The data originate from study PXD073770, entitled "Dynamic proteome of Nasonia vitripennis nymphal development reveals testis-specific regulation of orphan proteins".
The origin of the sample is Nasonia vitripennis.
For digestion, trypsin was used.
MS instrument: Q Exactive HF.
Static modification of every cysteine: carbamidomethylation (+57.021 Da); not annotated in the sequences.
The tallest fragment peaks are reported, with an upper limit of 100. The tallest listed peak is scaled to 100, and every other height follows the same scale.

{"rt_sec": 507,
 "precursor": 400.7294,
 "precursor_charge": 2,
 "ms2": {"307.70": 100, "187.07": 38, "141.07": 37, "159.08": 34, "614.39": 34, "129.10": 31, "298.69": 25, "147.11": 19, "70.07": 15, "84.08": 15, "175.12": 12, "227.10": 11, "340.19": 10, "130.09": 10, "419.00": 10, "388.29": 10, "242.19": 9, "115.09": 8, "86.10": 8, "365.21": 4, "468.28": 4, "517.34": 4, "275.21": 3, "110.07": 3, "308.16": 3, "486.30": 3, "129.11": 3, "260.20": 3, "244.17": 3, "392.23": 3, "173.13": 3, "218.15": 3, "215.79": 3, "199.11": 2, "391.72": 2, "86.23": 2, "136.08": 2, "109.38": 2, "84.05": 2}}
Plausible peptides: {"ADPELKK": "99%"}
Modified residues: none
Chemical formula: C35H61N9O12
Calculated monoisotopic mass: 799.4440 Da
Intensity explained: 79%
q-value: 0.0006
Protein match: Fructose-bisphosphate aldolase (100118253, A0A7M7Q3V4)
Precursor neutral mass: 799.444 Da
Order taken from the database: none
What each peak is: 70.07 = imm. P | 84.05 = imm. E-H2O | 84.08 = imm. K-NH3 | 86.10 = imm. L/I | 129.10 = y1-H2O+ | 130.09 = y1-NH3+ | 147.11 = y1+ | 159.08 = a2+ | 187.07 = b2+ | 199.11 = internal PE-CO | 227.10 = internal PE | 242.19 = internal LK | 275.21 = y2+ | 298.69 = y5-H2O++ | 307.70 = y5++ | 340.19 = internal PEL | 365.21 = y6++ | 388.29 = y3+ | 391.72 = precursor-H2O++ | 468.28 = internal PELK | 517.34 = y4+ | 614.39 = y5+